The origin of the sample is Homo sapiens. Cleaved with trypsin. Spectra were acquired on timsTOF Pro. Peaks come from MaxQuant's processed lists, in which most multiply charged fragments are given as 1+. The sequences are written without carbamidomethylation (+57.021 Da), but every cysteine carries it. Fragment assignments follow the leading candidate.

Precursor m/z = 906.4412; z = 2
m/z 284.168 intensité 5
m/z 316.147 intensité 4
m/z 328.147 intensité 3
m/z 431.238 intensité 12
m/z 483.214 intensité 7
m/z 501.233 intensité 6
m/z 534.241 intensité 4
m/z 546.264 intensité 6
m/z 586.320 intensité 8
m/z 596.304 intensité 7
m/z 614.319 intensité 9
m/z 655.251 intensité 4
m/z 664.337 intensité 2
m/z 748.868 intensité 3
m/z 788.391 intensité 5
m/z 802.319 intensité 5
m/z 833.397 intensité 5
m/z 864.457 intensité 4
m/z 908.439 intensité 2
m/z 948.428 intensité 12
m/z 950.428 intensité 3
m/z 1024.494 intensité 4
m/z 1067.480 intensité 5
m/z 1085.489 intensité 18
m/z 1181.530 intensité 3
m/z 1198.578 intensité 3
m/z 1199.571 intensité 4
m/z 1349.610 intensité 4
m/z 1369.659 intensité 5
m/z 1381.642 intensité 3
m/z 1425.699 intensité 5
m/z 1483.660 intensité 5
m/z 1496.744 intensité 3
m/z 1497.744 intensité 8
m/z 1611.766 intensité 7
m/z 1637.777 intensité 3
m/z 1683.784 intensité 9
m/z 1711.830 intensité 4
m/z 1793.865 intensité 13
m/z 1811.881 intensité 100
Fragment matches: precursor+ 1811.88 | y8+ 1085.49 | y7+ 948.43 | y3+ 431.24 | b7+ 614.32 | a7+ 586.32 | b7-H2O+ 596.30 | y14+ 1611.77 | b6-H2O+ 483.21 | y4+ 546.26 | b6+ 501.23 | y6+ 788.39 | y12+ 1425.70 | y2+ 284.17 | b15++ 833.40 | y8-H2O+ 1067.48 | b9+ 864.46 | b3+ 316.15 | b10+ 1024.49 | y8-H2O++ 534.24 | b13+ 1381.64 | y9+ 1198.58 | y9-NH3+ 1181.53 | y13++ 748.87 | y13+ 1496.74
Shortlist:
1) TVDAGGLIHCIEDFHK, probability 99%
Modifications: only the fixed ones | Theoretical neutral mass: 1810.8672 Da | Share of listed intensity explained: 77% | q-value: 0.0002 | From protein: Lipoma-preferred partner (LPP, Q93052) | Taxon: Homo sapiens | Measured neutral mass: 1810.868 Da | Order not fixed by the main ion series: T1-V2, I11-E12